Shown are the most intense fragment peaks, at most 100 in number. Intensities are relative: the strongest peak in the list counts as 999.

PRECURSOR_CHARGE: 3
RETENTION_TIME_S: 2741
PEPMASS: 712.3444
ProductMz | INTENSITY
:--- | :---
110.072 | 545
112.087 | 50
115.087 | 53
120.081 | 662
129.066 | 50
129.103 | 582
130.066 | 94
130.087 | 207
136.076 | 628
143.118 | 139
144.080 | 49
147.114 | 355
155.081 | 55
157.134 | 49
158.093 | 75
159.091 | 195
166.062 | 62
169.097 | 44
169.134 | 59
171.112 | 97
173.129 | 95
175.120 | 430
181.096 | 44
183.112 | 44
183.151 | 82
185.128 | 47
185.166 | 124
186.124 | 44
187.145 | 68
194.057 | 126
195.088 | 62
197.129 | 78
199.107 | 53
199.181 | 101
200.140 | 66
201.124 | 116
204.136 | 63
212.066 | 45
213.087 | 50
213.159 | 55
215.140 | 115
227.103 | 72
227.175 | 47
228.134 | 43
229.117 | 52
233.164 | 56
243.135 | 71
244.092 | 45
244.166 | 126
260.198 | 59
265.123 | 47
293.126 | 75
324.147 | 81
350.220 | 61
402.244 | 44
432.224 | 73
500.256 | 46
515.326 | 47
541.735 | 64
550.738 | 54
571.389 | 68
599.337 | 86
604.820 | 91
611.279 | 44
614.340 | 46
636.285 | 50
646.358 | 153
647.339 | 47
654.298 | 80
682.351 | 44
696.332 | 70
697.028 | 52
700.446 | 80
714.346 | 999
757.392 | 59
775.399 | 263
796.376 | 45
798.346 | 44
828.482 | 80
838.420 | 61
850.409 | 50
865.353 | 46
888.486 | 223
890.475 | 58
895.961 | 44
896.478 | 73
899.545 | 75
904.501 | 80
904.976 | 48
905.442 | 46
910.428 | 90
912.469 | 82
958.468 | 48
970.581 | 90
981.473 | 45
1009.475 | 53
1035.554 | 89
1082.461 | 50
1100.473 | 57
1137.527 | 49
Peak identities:
m/z 175.120: y1
m/z 432.224: y3
m/z 646.358: y5
m/z 775.399: y6
m/z 888.486: y7
m/z 1035.554: y8
m/z 324.147: b2
m/z 654.298: b6
m/z 798.346: b8
m/z 1100.473: b11
m/z 550.738: b11^2+
m/z 158.093: y1-NH3
m/z 757.392: y6-H2O
m/z 636.285: b6-H2O
m/z 1082.461: b11-H2O
m/z 541.735: b11-H2O^2+
m/z 110.072: Imm-H
m/z 112.087: Imm-R-NH3
m/z 120.081: Imm-F
m/z 159.091: Imm-W
ID: HWGSSVSGSNTFIETLQER - almost certain, 99%
Modified residues: none; Molecular formula: C92H139N27O32; Mass error: +1.6 ppm; Explained intensity: 30%; Observed mass: 2134.011 Da

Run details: The enzyme used for digestion was trypsin. Fragmentation: HCD.